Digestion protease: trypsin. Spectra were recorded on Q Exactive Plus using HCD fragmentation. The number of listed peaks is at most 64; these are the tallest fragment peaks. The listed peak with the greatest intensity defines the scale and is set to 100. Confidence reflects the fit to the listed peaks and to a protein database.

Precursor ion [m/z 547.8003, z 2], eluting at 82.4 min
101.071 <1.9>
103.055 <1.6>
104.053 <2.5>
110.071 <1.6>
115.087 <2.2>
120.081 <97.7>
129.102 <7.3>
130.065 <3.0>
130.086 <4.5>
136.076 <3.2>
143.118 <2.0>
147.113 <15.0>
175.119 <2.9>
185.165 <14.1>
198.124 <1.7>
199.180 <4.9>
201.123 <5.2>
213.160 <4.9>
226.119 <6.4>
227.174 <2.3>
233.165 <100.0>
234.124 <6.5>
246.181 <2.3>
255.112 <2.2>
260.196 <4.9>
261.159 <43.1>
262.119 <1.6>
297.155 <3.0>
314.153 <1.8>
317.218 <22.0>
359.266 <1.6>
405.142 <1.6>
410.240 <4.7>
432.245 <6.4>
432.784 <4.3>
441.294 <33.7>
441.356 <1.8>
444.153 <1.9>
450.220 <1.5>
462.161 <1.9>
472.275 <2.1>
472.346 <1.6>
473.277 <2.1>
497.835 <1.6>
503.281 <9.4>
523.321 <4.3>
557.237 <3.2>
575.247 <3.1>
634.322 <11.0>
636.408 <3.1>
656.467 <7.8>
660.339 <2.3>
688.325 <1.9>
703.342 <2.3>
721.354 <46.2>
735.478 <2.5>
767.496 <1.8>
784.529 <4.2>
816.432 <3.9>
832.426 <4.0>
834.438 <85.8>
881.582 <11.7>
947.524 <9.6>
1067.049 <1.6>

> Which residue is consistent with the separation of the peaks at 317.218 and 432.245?
Spacing 115.027 -> aspartate (D), residue mass 115.027.

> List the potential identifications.
#1 FLLSMADGLK [99%]

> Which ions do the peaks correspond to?
147.113 (y1) | 260.196 (y2) | 317.218 (y3) | 432.245 (y4) | 503.281 (y5) | 634.322 (y6) | 721.354 (y7) | 834.438 (y8) | 947.524 (y9) | 261.159 (b2) | 129.102 (y1-18) | 130.086 (y1-17) | 703.342 (y7-18) | 816.432 (y8-18) | 233.165 (a2) | 199.180 (internal-LL-28) | 201.123 (internal-LS) | 227.174 (internal-LL) | 405.142 (internal-SMAD) | 104.053 (imm M) | 120.081 (imm F)

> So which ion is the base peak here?
m/z 233.165 is assigned as a2, that is, the first 2 residues (FL), charge 1+, minus CO.

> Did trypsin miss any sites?
Zero.

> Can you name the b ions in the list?
b2.

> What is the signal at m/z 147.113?
m/z 147.113 is labelled y1, which refers to the last residue (K), charge 1+.